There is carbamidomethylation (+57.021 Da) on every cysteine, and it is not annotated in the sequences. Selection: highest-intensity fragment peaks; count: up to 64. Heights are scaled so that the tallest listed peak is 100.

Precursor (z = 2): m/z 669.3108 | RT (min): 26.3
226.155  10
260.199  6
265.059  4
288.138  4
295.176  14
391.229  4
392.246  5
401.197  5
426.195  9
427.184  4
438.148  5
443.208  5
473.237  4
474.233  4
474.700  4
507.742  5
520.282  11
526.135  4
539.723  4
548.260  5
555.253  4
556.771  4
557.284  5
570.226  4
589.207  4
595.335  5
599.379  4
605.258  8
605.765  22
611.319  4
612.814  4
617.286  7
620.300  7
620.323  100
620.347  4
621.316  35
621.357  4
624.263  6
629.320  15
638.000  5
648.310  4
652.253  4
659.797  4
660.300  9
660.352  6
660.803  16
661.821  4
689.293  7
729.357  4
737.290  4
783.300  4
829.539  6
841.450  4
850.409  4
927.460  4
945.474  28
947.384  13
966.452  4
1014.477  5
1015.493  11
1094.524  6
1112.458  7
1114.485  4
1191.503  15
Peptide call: KPS[Phospho]PQAEEMLK 99%
Share of listed intensity explained: 51%
Backbone bonds with an ion: 8 of 10
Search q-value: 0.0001
Protein: MAD2L1-binding protein (MAD2L1BP, Q15013)
Protein's organism: Homo sapiens
Stretches of unproven order: P4-A6
Assignments: y2 at 260.199; y4 at 520.282; y8 at 945.474; y8++ at 473.237; y9 at 1112.458; y10++ at 605.258; b2 at 226.155; b6 at 689.293; b8 at 947.384; b9++ at 539.723; b10 at 1191.503; y8-H2O at 927.460; y9-H3PO4 at 1014.477; y9-H3PO4++ at 507.742; b3-H3PO4 at 295.176; precursor-H3PO4++ at 620.323; precursor-H2O++ at 660.300; precursor-NH3++ at 660.803; PS[Phospho] internal at 265.059; PQAE internal at 426.195

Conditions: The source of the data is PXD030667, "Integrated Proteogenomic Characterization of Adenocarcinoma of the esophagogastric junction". Organism of origin: Homo sapiens. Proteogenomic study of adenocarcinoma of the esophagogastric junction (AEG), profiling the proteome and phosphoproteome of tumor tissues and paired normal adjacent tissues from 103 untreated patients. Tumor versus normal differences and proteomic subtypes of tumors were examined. enzyme=trypsin. The peptides were measured on autoflex.